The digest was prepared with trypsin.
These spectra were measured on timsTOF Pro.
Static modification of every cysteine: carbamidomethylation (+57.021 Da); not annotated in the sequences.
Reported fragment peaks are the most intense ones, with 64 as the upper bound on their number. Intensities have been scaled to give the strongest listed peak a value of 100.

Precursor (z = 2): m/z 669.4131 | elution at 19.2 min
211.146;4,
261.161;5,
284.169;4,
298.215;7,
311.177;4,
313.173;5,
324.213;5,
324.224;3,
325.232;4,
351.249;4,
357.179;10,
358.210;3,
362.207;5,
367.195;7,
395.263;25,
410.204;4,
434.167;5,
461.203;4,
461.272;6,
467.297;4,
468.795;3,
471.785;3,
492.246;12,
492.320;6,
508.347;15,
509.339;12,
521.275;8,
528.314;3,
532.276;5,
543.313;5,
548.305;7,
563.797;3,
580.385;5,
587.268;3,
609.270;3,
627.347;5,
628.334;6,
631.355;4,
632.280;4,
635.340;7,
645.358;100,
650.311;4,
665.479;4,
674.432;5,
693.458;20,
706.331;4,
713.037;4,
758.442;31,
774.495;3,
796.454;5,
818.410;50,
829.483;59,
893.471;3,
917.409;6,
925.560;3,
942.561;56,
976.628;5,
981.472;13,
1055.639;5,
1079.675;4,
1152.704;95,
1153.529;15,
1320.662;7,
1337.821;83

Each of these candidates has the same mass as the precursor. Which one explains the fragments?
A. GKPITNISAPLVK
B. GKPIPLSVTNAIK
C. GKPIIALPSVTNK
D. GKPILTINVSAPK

(C)
Ion matches (b and y): 4 for A, 4 for B, 15 for C and 7 for D.

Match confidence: high
Peak identities:
  211.146 internal PI
  261.161 y2
  298.215 internal IIA
  362.207 y3
  395.263 internal PIIA
  461.272 y4
  471.785 y9²⁺
  492.320 b5-NH3
  508.347 internal PIIAL
  509.339 b5
  548.305 y5
  580.385 b6
  627.347 y6-H2O
  628.334 y6-NH3
  645.358 y6
  693.458 b7
  758.442 y7
  829.483 y8
  942.561 y9
  976.628 b10
  1055.639 y10
  1152.704 y11
  1337.821 p
Looks chimeric with: AIGDYPAEYNPK/2 at m/z 669.32, with b4 357.179, y3 358.210, y4 521.275, y5 650.311, y7 818.410, y8 981.472